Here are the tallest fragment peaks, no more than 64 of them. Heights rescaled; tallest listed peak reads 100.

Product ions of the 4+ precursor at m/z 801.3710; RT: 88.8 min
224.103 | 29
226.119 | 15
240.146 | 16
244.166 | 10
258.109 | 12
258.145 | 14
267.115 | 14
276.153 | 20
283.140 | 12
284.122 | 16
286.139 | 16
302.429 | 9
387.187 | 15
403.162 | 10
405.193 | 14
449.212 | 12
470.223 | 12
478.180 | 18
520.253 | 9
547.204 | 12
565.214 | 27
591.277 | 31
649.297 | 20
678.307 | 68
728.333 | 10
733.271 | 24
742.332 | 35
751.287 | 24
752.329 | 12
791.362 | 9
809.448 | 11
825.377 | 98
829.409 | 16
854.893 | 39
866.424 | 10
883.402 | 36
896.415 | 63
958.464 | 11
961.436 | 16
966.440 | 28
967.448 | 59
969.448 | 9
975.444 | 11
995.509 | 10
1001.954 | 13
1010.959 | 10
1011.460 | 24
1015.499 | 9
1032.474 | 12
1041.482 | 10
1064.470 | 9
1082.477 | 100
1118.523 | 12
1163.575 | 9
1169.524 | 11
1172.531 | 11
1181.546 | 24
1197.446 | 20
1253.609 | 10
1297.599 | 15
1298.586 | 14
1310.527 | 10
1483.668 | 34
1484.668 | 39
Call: DGWHSWPIAHQ[Ammonia-loss]WPQGPSAVDAAFSWEEK
Probability correct: 0.35
Ion assignments:
276.153,y_2
405.193,y_3
591.277,y_4
678.307,y_5
825.377,y_6
896.415,y_7
967.448,y_8
1082.477,y_9
1181.546,y_10
1298.586,b_11
1484.668,b_12
791.362,b_13²⁺
1011.460,b_18²⁺
1118.523,b_20²⁺
258.145,y_2-H2O
387.187,y_3-H2O
1064.470,y_9-H2O
478.180,b_4-H2O
565.214,b_5-H2O
751.287,b_6-H2O
961.436,b_8-H2O
1032.474,b_9-H2O
1169.524,b_10-H2O
1297.599,b_24-H2O²⁺
226.119,int. PQ
258.109,int. DAA
283.140,int. PQG
286.139,int. AVD
403.162,int. SWE
470.223,int. PSAVD

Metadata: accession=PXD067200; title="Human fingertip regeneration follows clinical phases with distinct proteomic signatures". The sample originates from Homo sapiens. Sample conditions: material: wound fluid; clinical group: fingertip amputation wound; treatment: silicone finger cap. The proteins were cleaved with trypsin. Spectra were acquired on Q Exactive HF.